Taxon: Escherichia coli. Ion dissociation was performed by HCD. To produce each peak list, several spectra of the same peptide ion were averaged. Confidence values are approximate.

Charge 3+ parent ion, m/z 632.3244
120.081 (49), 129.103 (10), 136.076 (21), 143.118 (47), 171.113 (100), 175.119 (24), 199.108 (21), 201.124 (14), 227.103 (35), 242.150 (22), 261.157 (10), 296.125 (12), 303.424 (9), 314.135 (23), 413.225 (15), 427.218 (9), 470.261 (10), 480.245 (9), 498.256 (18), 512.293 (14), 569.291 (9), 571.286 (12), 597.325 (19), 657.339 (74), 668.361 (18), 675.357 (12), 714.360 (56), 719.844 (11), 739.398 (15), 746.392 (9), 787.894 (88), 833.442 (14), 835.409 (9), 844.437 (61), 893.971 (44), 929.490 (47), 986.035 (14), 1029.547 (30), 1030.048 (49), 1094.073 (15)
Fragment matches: 261.157 = y2 +NK; 571.286 = y4 +YF; 835.409 = y6 +TY; 833.442 = b7; 129.103 = y1-H2O; 201.124 = a2; 120.081 = Imm-F; 136.076 = Imm-Y
Hits:
- DLVKYVDVGATYYFNK [0.90]
Mods: none; Molecular formula: C90H131N19O26; Monoisotopic mass: 1893.9513 Da; Matched intensity: 13%; Bond coverage: 4 of 15; Species: Escherichia coli